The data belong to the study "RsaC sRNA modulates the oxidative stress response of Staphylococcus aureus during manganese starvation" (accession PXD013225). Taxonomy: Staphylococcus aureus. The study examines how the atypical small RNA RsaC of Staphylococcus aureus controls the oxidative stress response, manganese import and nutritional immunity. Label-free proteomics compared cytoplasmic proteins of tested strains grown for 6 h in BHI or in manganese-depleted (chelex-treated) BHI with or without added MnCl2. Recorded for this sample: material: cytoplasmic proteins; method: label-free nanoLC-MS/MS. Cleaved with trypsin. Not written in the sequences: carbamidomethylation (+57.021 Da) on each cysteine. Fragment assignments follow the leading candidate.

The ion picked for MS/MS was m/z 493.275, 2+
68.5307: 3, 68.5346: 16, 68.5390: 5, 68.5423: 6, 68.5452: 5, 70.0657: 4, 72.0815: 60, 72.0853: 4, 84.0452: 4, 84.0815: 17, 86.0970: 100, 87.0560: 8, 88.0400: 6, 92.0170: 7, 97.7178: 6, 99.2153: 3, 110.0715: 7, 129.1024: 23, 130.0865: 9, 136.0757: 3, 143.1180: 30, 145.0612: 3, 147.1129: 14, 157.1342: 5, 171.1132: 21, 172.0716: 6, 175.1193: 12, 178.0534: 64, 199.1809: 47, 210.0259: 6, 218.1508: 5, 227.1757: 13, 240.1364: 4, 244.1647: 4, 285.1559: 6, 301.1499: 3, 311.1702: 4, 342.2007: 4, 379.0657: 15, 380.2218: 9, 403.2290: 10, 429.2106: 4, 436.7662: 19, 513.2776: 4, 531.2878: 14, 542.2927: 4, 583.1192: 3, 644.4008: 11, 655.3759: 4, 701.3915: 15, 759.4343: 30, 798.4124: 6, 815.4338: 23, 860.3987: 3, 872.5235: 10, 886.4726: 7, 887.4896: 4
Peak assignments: 175.1193 (y1 +R), 403.2290 (y3 +VE), 531.2878 (y4 +Q), 701.3915 (y6 +GL), 815.4338 (y7 +N), 886.4726 (y8 +A), 171.1132 (b2 +VA), 285.1559 (b3 +N), 513.2776 (y4-18), 342.2007 (y6-18^2), 798.4124 (y7-17), 143.1180 (a2), 172.0716 (int. NG), 72.0815 (imm. V), 84.0452 (imm. E-18), 86.0970 (imm. L/I), 87.0560 (imm. N)
Top candidate: VANGLQVER
Confidence: 0.99
Also possible: -
Modified residues: none; Elemental formula: C41H72N14O14; Calculated monoisotopic mass: 984.5352 Da; Share of listed intensity explained: 44%; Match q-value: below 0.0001; Neutral mass: 984.535 Da